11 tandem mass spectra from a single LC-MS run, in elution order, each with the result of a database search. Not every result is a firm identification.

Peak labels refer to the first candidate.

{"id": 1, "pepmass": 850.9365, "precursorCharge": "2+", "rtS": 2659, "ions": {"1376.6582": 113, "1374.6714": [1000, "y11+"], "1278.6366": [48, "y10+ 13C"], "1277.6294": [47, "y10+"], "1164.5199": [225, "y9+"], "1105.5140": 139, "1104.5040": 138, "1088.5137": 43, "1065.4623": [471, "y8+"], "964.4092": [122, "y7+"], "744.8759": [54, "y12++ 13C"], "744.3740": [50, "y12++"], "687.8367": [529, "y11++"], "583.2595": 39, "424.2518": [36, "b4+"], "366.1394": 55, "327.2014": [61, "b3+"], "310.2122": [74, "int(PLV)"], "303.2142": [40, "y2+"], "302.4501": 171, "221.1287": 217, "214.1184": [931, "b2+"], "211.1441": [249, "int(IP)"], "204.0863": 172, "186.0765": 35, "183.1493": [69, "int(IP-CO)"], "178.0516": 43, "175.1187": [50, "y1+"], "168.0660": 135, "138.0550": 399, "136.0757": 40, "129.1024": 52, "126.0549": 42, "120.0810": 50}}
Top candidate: VNIPLVTNEEC[+57.0215]Q[+0.9840]KR
Estimated probability: 0.70
Alternative assignments: VNIPLVTN[+0.9840]EEC[+57.0215]QKR, 0.25
Protein match: Plasma kallikrein (KLKB1, P03952); Position in protein: 538-551

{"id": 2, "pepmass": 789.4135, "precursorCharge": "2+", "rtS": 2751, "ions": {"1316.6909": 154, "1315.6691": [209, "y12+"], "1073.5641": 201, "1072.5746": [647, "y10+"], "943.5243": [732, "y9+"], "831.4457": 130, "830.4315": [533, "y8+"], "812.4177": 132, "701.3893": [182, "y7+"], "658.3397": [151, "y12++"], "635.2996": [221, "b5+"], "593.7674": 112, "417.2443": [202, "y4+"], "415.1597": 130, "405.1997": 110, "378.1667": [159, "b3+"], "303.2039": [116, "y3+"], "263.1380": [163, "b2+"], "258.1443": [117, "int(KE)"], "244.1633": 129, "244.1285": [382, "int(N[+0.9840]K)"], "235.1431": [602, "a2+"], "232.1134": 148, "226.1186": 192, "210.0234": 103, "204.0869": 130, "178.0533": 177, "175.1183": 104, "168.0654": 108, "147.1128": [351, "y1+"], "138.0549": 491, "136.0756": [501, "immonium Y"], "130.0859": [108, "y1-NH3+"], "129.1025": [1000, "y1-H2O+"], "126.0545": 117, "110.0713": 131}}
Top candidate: YVN[+0.9840]KEIQ[+0.9840]NAVNGVK
Estimated probability: 0.95
Calculated mass: 1576.8097 Da; Protein match: Clusterin (CLU, P10909); Position in protein: 41-54; Residues whose order the peaks leave open: Y1-V2, N8-V10, G12-V13

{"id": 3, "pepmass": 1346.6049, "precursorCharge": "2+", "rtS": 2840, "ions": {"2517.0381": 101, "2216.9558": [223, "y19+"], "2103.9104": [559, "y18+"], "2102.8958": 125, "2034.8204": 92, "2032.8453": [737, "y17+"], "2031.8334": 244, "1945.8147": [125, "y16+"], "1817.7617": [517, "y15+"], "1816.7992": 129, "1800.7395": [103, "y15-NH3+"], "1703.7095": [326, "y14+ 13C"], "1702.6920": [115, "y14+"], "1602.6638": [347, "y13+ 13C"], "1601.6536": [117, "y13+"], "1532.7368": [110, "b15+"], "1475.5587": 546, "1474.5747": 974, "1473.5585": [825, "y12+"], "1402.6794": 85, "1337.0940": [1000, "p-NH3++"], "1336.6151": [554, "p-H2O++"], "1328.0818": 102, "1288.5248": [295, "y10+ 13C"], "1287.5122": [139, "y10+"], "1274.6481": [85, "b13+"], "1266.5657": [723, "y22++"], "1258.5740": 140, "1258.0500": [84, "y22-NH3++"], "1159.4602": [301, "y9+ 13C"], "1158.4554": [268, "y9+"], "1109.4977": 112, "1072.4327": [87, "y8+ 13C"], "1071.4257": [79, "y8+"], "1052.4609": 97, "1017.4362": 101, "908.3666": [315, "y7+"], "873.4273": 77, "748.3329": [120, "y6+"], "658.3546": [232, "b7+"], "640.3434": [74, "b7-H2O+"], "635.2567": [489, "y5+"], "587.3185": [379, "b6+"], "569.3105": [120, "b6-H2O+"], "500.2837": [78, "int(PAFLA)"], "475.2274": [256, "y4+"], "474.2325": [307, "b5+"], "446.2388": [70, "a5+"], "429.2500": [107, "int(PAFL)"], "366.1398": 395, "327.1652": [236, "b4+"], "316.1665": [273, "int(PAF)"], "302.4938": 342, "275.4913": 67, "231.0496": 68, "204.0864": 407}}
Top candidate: ASPAFLASQN[+0.9840]TKGEESYC[+57.0215]IC[+57.0215]GNER selected as M+2
Estimated probability: 0.65
Alternative assignments: ASPAFLASQNTKGEESYC[+57.0215]IC[+57.0215]GNER selected as M+3, 0.20
Protein match: Pregnancy zone protein (PZP, P20742); Position in protein: 836-859

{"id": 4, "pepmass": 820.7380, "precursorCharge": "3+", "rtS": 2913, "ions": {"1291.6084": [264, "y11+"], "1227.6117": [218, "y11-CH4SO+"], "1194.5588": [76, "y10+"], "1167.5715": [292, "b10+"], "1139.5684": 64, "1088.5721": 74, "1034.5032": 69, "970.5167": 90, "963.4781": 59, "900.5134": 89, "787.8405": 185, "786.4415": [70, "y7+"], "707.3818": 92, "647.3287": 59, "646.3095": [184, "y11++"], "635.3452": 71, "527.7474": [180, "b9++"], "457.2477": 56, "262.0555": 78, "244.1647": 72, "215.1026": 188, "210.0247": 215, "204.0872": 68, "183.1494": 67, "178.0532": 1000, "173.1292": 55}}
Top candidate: MSTHARPIC[+57.0215]LPC[+57.0215]TM[+15.9949]EANLALR selected as M+2
Estimated probability: 0.60

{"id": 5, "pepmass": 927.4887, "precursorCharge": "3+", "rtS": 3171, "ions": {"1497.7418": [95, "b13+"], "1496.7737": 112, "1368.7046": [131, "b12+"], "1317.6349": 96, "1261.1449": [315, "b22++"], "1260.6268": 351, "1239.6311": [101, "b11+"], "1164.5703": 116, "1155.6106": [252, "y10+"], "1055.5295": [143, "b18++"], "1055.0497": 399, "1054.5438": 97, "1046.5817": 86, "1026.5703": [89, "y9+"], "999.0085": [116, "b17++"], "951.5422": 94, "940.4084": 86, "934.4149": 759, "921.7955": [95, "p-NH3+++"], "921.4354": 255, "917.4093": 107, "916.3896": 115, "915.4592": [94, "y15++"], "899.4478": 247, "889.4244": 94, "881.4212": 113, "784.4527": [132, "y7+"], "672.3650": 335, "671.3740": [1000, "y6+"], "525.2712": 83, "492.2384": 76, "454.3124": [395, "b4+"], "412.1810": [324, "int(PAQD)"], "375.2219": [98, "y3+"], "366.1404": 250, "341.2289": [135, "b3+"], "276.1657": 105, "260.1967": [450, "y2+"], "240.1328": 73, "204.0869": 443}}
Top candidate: ALRLPPTTTC[+57.0215]QQ[+0.9840]Q[+0.9840]KEELLPAQDIK
Estimated probability: 0.60
Alternative assignments: ALRLPPTTTC[+57.0215]Q[+0.9840]QQ[+0.9840]KEELLPAQDIK, 0.25; ALRLPPTTTC[+57.0215]QQ[+0.9840]QKEELLPAQDIK selected as M+1, 0.05
Protein match: Complement factor B (CFB, P00751); Position in protein: 606-629

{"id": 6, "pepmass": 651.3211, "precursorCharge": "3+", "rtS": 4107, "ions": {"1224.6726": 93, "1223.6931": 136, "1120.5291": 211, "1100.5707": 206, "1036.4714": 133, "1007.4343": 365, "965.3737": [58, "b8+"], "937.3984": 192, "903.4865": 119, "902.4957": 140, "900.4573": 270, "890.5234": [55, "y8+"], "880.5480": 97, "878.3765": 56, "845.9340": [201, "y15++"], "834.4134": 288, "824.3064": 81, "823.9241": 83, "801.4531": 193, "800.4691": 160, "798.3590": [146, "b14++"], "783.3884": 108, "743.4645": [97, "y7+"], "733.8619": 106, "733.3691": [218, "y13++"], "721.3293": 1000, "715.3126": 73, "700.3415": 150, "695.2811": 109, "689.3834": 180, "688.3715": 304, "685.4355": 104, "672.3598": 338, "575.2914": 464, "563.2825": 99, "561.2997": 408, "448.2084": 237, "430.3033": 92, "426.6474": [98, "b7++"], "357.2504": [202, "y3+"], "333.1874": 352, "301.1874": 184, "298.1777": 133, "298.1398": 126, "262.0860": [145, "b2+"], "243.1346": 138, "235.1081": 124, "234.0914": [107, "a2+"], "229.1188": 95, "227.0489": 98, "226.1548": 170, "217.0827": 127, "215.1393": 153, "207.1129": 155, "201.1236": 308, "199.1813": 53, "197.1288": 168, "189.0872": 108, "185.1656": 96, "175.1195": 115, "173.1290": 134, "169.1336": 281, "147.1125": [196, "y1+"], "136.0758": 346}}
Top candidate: TC[+57.0215]PKPDDLPFSTVVPLK plus a calcium ion in place of two protons (+37.947 Da), site not determined
Estimated probability: 0.40

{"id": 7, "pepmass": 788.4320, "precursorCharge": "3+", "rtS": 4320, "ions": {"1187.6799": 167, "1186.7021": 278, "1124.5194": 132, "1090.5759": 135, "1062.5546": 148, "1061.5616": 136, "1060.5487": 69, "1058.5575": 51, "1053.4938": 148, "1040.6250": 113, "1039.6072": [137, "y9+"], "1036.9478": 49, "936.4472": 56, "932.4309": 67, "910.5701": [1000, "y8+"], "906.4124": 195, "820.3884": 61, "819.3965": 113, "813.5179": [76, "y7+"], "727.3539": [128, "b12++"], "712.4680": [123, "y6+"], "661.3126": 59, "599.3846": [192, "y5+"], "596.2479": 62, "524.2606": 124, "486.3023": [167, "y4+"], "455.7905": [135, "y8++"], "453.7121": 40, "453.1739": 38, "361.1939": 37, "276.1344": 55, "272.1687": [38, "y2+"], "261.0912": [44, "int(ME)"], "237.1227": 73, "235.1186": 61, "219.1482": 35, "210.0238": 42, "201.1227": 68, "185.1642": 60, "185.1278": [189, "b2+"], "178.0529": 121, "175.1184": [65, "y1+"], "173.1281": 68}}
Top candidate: AIMEKLEM[+15.9949]SKFQ[+0.9840]PTLLTLPR
Estimated probability: 0.65
Alternative assignments: AIM[+15.9949]EKLEMSKFQ[+0.9840]PTLLTLPR, 0.35
Protein match: Plasma protease C1 inhibitor (SERPING1, P05155); Position in protein: 381-400

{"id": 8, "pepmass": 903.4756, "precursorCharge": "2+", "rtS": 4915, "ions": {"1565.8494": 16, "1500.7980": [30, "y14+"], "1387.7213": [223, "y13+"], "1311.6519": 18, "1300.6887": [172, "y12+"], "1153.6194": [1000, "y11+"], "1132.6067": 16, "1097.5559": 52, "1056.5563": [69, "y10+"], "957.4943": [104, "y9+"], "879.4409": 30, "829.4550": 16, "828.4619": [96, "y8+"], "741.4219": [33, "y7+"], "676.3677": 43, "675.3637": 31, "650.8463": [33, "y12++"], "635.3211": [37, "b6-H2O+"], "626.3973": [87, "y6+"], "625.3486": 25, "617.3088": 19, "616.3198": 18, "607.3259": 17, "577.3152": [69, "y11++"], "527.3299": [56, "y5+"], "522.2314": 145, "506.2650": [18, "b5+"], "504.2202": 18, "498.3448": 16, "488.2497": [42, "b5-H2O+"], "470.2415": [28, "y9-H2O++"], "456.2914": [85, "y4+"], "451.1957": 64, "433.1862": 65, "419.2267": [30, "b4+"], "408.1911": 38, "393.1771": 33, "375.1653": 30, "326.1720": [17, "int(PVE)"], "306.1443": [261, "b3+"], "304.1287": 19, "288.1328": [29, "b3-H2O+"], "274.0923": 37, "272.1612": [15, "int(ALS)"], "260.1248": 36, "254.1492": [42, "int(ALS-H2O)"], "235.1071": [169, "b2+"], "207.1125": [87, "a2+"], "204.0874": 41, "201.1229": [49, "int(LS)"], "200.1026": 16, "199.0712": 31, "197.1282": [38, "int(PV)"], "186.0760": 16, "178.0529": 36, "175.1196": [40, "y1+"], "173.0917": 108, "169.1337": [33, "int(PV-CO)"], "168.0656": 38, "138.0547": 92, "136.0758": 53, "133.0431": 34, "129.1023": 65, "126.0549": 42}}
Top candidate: SFALSFPVESDVAPIAR
Estimated probability: 0.99
Calculated mass: 1804.9359 Da; Protein match: Pregnancy zone protein (PZP, P20742); Position in protein: 519-535; Residues whose order the peaks leave open: S1-F2, P14-A16

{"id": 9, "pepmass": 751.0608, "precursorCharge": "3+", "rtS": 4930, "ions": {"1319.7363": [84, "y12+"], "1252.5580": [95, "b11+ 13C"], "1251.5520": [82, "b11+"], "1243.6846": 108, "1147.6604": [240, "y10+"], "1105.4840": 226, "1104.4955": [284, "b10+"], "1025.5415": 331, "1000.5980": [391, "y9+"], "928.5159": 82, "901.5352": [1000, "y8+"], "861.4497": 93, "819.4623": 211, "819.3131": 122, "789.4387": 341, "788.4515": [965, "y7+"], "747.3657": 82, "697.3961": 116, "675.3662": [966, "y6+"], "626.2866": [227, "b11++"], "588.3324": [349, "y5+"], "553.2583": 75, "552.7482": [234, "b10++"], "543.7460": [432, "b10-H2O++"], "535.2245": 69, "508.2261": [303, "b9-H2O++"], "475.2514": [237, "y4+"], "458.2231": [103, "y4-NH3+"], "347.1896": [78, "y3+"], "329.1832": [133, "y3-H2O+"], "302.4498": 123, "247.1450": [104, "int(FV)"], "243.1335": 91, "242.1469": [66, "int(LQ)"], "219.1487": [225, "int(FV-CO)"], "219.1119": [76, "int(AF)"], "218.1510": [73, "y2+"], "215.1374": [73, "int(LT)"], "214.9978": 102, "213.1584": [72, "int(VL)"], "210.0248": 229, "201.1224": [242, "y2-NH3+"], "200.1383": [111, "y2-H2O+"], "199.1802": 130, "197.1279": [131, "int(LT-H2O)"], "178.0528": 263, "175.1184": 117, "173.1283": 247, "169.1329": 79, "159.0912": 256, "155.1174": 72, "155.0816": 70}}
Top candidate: NNEKDM[+15.9949]ALTAFVLISLQEAK
Estimated probability: 0.99
Calculated mass: 2250.1566 Da; Protein match: Complement C3 (C3, P01024); Position in protein: 1136-1155; Residues whose order the peaks leave open: N1-L8, T9-A10, A19-K20

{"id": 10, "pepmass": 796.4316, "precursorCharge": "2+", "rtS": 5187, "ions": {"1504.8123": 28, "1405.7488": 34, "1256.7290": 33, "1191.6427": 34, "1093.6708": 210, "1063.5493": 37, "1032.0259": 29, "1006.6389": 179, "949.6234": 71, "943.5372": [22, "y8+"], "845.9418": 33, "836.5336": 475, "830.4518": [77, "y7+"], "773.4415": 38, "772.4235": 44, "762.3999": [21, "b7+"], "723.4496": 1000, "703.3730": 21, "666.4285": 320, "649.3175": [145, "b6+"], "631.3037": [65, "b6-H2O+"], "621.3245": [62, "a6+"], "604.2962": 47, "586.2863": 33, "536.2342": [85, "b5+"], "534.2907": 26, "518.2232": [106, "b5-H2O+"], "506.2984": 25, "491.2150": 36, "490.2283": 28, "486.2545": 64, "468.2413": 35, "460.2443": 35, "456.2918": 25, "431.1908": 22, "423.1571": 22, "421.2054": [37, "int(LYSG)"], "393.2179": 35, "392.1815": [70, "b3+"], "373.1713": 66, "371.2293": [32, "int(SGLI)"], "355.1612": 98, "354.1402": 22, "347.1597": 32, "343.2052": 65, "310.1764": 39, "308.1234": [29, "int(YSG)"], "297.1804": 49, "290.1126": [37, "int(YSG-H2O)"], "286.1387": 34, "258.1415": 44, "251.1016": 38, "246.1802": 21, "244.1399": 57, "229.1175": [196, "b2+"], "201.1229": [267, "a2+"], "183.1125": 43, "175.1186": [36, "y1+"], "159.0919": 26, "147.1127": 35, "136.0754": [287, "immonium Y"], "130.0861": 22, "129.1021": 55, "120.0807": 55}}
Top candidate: DLYSGLIGP[+15.9949]LIVC[+57.0215]R
Estimated probability: 0.70

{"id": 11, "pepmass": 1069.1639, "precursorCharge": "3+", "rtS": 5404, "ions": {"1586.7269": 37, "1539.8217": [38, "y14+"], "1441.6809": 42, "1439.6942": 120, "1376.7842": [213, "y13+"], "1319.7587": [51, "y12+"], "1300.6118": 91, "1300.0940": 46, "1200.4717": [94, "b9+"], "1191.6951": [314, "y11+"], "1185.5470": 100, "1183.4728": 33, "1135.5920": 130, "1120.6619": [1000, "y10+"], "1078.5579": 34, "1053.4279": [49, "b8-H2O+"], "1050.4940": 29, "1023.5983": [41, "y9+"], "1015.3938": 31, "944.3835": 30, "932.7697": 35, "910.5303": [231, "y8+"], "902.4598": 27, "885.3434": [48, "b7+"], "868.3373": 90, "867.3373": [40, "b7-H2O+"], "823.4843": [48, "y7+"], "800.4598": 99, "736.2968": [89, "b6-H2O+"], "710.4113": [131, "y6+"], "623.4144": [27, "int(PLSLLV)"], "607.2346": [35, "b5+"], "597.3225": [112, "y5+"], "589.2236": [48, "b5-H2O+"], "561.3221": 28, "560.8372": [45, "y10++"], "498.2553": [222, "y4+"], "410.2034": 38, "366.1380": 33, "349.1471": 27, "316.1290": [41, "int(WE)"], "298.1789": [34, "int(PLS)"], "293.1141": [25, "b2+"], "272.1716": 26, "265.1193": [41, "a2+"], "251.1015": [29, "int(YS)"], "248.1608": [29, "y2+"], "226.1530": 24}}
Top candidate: EYANQ[+0.9840]FMWEYSTN[+0.9840]YGQAPLSLLVSYTK
Estimated probability: 0.45
Alternative assignments: EYAN[+0.9840]QFMWEYSTN[+0.9840]YGQAPLSLLVSYTK, 0.30; EYAN[+0.9840]QFMWEYSTNYGQAPLSLLVSYTK selected as M+1, 0.25
Protein match: Vitamin D-binding protein (GC, P02774); Position in protein: 154-180

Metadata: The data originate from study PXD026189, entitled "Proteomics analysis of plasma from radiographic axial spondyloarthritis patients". The sample was prepared from Homo sapiens. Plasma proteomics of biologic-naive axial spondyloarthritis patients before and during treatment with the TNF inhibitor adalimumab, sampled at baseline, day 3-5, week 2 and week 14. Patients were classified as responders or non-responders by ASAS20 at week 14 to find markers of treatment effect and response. Conditions of this sample: material: depleted plasma; treatment: adalimumab; clinical group: axial spondyloarthritis, responder. The sample was digested using trypsin. Spectra from Q Exactive HF.